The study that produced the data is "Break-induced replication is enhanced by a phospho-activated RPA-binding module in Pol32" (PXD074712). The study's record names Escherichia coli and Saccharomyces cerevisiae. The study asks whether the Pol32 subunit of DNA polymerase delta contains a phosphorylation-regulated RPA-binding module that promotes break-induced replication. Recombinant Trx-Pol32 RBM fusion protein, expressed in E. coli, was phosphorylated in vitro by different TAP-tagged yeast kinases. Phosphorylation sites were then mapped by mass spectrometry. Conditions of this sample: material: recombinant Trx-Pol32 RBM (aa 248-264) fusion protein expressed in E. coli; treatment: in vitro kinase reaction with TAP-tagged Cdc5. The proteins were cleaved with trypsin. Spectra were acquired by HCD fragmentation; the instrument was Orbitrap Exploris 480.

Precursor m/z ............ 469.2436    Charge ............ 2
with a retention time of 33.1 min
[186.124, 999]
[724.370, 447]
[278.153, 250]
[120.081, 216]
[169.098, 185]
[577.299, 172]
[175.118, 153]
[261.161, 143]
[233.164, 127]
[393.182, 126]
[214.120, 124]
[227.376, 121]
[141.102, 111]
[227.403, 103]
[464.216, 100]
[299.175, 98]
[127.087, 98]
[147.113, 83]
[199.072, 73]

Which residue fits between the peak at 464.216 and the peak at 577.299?
The two peaks differ by 113.083; this matches leucine or isoleucine (L/I), residue mass 113.084.

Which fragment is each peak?
147.11 y1; 278.15 y2; 393.18 y3; 464.22 y4; 577.30 y5; 724.37 y6; 214.12 b2; 186.12 a2; 233.16 FL-CO internal; 261.16 FL internal; 120.08 immonium F

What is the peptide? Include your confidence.
NVFLADMK - 0.99

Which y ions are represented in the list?
y1, y2, y3, y4, y5 and y6.

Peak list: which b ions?
b2.